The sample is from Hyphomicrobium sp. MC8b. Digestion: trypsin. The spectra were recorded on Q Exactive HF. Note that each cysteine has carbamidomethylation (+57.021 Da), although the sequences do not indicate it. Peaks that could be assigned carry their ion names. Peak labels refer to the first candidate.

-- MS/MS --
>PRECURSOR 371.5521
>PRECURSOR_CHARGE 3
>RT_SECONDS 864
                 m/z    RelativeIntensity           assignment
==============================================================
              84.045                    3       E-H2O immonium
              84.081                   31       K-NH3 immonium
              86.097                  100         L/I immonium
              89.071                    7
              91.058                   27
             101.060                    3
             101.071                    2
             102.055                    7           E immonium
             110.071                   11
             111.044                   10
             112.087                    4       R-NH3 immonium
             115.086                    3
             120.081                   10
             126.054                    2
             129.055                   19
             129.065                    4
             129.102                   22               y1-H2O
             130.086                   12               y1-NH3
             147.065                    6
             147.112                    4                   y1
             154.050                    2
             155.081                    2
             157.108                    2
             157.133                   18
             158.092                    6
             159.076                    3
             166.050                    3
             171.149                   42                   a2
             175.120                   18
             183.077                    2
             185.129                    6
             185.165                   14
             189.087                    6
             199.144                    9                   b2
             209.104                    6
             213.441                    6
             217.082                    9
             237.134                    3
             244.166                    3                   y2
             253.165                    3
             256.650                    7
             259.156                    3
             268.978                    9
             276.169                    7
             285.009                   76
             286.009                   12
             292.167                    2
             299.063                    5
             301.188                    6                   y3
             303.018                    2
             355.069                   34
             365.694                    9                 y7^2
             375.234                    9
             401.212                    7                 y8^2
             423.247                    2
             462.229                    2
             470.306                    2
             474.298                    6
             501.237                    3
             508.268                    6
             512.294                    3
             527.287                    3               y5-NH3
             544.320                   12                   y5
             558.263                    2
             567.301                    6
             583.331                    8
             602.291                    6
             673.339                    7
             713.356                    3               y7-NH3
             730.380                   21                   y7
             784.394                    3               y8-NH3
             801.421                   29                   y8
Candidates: {"VVIAGESRGPK": "99%"}
Modified residues: none
Formula: C48H85N15O15
Theoretical neutral mass: 1111.6350 Da
Precursor mass error: -0.4 ppm
Explained intensity: 43%
Neutral mass: 1111.634 Da
Residues the ladder does not order: G5-E6, S7-R8